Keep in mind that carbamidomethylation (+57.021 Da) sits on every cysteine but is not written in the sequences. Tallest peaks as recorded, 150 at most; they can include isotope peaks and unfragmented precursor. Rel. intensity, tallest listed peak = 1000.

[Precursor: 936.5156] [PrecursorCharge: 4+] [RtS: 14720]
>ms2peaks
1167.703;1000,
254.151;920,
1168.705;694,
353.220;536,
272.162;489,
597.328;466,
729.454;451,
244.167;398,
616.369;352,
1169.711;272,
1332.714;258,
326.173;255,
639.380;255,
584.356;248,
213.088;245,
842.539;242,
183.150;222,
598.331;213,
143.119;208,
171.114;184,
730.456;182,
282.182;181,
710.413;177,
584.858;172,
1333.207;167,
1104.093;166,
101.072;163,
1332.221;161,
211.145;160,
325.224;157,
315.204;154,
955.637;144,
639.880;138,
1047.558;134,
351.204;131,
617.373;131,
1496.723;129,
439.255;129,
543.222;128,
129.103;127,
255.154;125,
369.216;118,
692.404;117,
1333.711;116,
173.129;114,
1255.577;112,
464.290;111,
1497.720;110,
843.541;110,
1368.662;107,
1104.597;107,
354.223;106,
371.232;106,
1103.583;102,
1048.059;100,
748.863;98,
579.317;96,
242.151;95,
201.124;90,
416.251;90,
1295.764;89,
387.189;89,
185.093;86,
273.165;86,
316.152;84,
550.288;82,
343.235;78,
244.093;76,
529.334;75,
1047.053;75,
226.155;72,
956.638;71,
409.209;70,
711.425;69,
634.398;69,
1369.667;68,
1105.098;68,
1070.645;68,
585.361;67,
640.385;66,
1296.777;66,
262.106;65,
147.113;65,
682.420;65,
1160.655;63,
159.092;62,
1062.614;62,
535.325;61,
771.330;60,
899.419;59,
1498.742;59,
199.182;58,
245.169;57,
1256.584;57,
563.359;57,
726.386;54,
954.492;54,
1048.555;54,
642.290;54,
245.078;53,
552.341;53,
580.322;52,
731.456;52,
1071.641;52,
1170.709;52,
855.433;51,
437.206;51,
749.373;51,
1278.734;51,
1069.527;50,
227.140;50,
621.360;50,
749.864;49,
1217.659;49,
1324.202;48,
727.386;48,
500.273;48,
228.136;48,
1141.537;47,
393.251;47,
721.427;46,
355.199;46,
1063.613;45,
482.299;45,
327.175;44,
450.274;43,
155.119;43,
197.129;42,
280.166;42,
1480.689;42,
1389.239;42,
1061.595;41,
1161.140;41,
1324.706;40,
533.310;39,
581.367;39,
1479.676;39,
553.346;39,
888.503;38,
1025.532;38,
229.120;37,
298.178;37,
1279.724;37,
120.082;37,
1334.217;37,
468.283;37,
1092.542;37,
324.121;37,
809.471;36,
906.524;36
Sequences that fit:
1. GLTVPIASIDIPSGWDVEKGNAGGIQPDLLISLTAPK | 90%
PTMs: none
Formula: C169H276N42O53
Calculated mass: 3742.0193 Da
Precursor error: +3.7 ppm
Intensity explained: 73%
Protein: NAD(P)H-hydrate epimerase (NAXE, Q8NCW5)
Protein's organism: Homo sapiens
Neutral mass: 3742.033 Da
Fragment annotation: 101.072 imm(Q), 129.103 y1-H2O, 143.119 a2, 147.113 y1, 159.092 imm(W), 171.114 b2, 173.129 int(TV-CO), 183.150 int(PI-CO), 185.093 int(PS), 197.129 int(VP), 201.124 int(TV), 211.145 int(PI), 213.088 int(PD), 226.155 y2-H2O, 227.140 y2-NH3, 228.136 int(GGI), 229.120 int(ID), 242.151 int(IQ), 244.167 y2, 245.169 y2 M+1, 254.151 b3-H2O, 255.154 b3-H2O M+1, 272.162 b3, 273.165 b3 M+1, 282.182 int(PIA), 298.178 y3-NH3, 315.204 y3, 316.152 int(SID), 326.173 int(DIP), 327.175 int(DIP) M+1, 343.235 a4, 353.220 b4-H2O, 354.223 b4-H2O M+1, 355.199 int(IPSG), 369.216 int(PIAS), 371.232 b4, 387.189 int(ASID), 416.251 y4, 439.255 int(IDIP), 450.274 b5-H2O, 468.283 b5, 482.299 int(PIASI), 529.334 y5, 543.222 int(PSGWD), 552.341 int(PDLLI), 553.346 int(PDLLI) M+1, 563.359 b6-H2O, 581.367 b6, 584.356 y11 2+, 584.858 y11 2+ M+1, 585.361 y11 2+ M+2, 597.328 int(PIASID), 598.331 int(PIASID) M+1, 616.369 y6, 617.373 y6 M+1, 634.398 b7-H2O, 639.380 y12-H2O 2+, 639.880 y12-H2O 2+ M+1, 640.385 y12-H2O 2+ M+2, 642.290 int(PSGWDV), 721.427 b8-H2O, 729.454 y7, 730.456 y7 M+1, 731.456 y7 M+2, 842.539 y8, 843.541 y8 M+1, 1062.614 b11-H2O, 1063.613 b11-H2O M+1, 1070.645 y10, 1071.641 y10 M+1, 1167.703 y11, 1168.705 y11 M+1, 1169.711 y11 M+2, 1170.709 y11 M+3, 1278.734 y12-NH3, 1295.764 y12, 1296.777 y12 M+1, 1332.221 y26 2+, 1332.714 y26 2+ M+1, 1333.207 y26 2+ M+2, 1333.711 y26 2+ M+3

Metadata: In terms of species, the sample is from Homo sapiens. Recorded for this sample: material: cell line; strain: OVCA433. Proteins were digested with trypsin. Peptide fragmentation: HCD.